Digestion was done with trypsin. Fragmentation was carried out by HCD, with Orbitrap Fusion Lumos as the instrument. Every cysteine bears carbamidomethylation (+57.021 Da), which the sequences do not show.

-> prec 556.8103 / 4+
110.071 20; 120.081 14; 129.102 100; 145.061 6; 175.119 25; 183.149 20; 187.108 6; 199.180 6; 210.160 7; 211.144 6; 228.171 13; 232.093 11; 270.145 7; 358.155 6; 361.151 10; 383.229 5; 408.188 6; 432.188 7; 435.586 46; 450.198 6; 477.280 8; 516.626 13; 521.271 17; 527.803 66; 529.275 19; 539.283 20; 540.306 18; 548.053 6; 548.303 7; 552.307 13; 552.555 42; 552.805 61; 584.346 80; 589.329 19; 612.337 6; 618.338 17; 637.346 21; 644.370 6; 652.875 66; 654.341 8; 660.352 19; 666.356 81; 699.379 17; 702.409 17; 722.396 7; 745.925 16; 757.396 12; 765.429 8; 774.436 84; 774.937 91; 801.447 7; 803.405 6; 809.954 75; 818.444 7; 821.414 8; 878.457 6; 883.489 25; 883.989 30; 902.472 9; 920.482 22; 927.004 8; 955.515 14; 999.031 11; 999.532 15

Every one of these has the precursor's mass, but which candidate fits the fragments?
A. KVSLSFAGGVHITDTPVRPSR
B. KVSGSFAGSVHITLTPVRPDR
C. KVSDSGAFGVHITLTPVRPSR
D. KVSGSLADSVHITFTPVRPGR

B, i.e. KVSGSFAGSVHITLTPVRPDR.

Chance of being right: 99%
Marked peaks: y14++ 13C (774.937), y14++ (774.436), y19+++ (666.356), y10++ (584.346), y15++ (809.954), y9++ (527.803), y11++ (652.875), precursor-NH3++++ 13C (552.805), y11+++ (435.586), precursor-NH3++++ (552.555), y16++ 13C (883.989), y1 (175.119), y16++ (883.489), b10 (920.482), y18+++ (637.346), imm. H (110.071), b11++ (529.275), y16+++ (589.329), y15+++ (540.306), y17+++ (618.338), y20+++ (699.379), y12++ (702.409), y13++ (745.925), y19++ 13C (999.532), imm. F (120.081), y18++ (955.515), precursor-H2O++++ (552.307), y14+++ (516.626), b2 (228.171), y19++ (999.031), internal-SGS (232.093), b10-H2O (902.472), y14-H2O++ (765.429), b9 (821.414), y17++ (927.004), y8++ (477.280), y15-NH3++ (801.447), b2-H2O (210.160), y6-NH3 (722.396), b2-NH3 (211.144), b9-H2O (803.405), internal-VS (187.108), internal-SG (145.061)